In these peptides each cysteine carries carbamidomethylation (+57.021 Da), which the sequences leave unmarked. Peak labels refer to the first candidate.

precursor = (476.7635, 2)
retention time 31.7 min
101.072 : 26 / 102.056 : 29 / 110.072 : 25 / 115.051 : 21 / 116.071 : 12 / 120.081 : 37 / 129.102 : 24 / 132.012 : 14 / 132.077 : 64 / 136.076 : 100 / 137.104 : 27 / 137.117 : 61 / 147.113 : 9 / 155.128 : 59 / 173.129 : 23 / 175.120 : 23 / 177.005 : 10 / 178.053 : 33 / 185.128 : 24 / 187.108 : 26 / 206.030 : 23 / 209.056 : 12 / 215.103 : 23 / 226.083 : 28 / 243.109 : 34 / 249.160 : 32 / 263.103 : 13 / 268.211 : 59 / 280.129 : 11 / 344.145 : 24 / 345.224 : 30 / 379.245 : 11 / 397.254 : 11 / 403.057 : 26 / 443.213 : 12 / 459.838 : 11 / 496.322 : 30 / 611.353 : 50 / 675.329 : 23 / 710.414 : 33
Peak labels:
* 137.12 = y1-H2O
* 268.21 = y2
* 155.13 = y1
* 611.35 = y5
* 243.11 = b2
* 710.41 = y6
* 496.32 = y4
* 102.06 = immonium E
* 226.08 = b2-NH3
* 101.07 = immonium Q
* 344.15 = int(DVE)
* 443.21 = int(VDVE)
* 379.25 = y3-H2O
* 397.25 = y3
Candidates:
* NQVDVEIK[+8.0142] - 99%
Chemical formula: C34[13C]6H69N9[15N]2O15
Calculated monoisotopic mass: 951.5117 Da
Error: +0.8 ppm
Share of listed intensity explained: 41%
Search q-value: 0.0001
Measured neutral mass: 951.512 Da

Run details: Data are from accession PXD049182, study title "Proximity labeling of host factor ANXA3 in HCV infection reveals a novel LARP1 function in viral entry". Sample details: organism: Homo sapiens; hepatitis C virus; strain: Huh7.5; material: cell lysate streptavidin pull-down; extract: biotinylated proteins, streptavidin enrichment, in-gel trypsin digest. The digestion used trypsin. Setup: Q Exactive, HCD.